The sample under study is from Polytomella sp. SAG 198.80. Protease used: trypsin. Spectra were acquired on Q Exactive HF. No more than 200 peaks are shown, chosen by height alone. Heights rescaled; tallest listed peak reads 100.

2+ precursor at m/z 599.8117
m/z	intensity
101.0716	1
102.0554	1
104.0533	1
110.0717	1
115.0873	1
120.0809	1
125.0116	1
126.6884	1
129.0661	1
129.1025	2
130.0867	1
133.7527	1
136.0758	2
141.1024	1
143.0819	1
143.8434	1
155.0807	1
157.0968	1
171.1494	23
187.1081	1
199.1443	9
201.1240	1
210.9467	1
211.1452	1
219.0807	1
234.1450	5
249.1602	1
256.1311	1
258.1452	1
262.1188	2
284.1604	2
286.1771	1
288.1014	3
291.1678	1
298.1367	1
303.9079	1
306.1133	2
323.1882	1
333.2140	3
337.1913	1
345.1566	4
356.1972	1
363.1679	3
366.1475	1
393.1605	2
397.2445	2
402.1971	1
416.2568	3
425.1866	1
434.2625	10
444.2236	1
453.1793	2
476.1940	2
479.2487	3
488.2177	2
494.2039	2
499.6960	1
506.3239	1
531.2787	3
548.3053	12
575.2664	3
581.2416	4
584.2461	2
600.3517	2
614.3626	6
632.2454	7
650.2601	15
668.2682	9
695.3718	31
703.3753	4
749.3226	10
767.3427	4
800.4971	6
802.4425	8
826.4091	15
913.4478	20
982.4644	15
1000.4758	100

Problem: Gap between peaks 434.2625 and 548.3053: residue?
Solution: That is a gap of 114.0428, so it matches asparagine (N) (residue mass 114.0429).

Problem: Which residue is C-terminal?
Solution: K (lysine).

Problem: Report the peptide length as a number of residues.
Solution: A total of 11 residues.

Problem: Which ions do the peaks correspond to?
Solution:
m/z 104.0533: M immonium
m/z 120.0809: F immonium
m/z 129.1025: y1-H2O
m/z 130.0867: y1-NH3
m/z 171.1494: a2
m/z 187.1081: internal-VS
m/z 199.1443: b2
m/z 201.1240: internal-TV
m/z 219.0807: internal-SM
m/z 234.1450: y2
m/z 262.1188: internal-FN
m/z 286.1771: b3
m/z 288.1014: internal-SSM-H2O
m/z 306.1133: internal-SSM
m/z 333.2140: y3
m/z 345.1566: internal-FNT-H2O
m/z 363.1679: internal-FNT
m/z 366.1475: internal-SMF
m/z 393.1605: internal-MFN
m/z 402.1971: internal-NTVS
m/z 434.2625: y4
m/z 453.1793: internal-SSMF
m/z 494.2039: internal-MFNT
m/z 531.2787: y5-NH3
m/z 548.3053: y5
m/z 695.3718: y6
m/z 826.4091: y7
m/z 913.4478: y8
m/z 982.4644: y9-H2O
m/z 1000.4758: y9

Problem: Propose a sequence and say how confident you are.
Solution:
#1 VVSSMFNTVSK 0.99
Probable co-eluting peptide: SPVLVATDVAAR/2 at m/z 599.84, with b3 284.1604, b4 397.2445, y7 703.3753, y8 802.4425